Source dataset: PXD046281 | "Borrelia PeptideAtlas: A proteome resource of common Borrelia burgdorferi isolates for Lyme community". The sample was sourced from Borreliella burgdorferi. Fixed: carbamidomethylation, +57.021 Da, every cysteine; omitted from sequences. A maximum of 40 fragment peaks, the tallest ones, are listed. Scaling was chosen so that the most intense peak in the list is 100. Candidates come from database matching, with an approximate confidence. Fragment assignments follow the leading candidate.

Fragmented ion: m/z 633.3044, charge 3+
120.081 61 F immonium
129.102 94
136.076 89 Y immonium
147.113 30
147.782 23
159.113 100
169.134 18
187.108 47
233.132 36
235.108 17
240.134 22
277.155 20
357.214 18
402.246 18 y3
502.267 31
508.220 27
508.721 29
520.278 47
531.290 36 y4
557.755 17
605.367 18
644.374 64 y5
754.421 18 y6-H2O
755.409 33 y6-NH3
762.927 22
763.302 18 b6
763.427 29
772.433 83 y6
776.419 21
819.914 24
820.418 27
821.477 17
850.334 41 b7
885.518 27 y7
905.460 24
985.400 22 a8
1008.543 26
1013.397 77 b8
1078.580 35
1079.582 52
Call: N[Deamidated]NRDFDSYIQLENLR (confidence 60%); alternatively NN[Deamidated]RDFDSYIQLENLR (confidence 35%)
The peaks do not settle the modification site.